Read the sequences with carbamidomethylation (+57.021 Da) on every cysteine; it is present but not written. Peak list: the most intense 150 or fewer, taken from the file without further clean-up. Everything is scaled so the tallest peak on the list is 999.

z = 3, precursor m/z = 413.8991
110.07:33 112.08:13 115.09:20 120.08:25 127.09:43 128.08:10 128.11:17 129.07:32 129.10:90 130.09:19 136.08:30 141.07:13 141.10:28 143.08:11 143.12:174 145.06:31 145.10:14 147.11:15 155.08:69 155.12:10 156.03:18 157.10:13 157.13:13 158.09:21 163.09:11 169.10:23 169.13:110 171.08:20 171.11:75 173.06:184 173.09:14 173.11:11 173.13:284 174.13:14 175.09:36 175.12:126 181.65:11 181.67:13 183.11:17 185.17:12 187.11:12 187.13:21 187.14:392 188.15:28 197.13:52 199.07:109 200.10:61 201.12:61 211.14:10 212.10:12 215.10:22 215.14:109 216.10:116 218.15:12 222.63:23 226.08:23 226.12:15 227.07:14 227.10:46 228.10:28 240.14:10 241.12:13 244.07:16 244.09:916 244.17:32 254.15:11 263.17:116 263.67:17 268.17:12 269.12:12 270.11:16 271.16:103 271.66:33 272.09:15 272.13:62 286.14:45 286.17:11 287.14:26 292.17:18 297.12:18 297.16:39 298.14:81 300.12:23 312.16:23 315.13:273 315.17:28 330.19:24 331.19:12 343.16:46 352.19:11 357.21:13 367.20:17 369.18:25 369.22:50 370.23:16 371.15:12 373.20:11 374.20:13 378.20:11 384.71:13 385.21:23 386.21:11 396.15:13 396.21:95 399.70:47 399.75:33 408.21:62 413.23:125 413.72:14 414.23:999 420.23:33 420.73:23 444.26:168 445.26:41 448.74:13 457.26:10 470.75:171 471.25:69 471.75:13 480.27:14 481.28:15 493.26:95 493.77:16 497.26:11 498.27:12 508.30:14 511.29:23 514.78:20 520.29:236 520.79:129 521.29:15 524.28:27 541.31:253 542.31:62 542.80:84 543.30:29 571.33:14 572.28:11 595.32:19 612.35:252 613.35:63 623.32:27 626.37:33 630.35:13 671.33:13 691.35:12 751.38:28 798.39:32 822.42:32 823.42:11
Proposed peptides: {"SLVTAQDRPPR": 0.99}
Formula: C52H90N18O17
Monoisotopic mass: 1238.6731 Da
Mass error: +1.9 ppm
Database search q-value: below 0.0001
Protein match: Bifunctional enzyme CysN/CysC (cysNC, P9WNM5)
Position in protein: 432-442
Taxon: Mycobacterium tuberculosis
Measured neutral mass: 1238.675 Da
Assigned peaks: y1 at 175.12; y3 at 369.22; y4²⁺ at 263.17; y6²⁺ at 384.71; y7²⁺ at 420.23; y8²⁺ at 470.75; y9²⁺ at 520.29; b2 at 201.12; y1-NH3 at 158.09; y4-NH3 at 508.30; y5-NH3 at 623.32; y6-NH3 at 751.38; y7-NH3 at 822.42; b2-H2O at 183.11; b10-H2O²⁺ at 524.28; a2 at 173.13; a2 isotope at 174.13; y4²⁺ isotope at 263.67; y3 isotope at 370.23; y7²⁺ isotope at 420.73; y8²⁺ isotope at 471.25; y9²⁺ isotope at 520.79; y9²⁺ 2nd isotope at 521.29; y7-NH3 isotope at 823.42

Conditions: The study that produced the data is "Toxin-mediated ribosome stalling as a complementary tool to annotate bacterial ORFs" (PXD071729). The biological material was derived from Mycobacterium tuberculosis H37Rv. Proteins were digested with trypsin. Which instrument? Orbitrap Eclipse.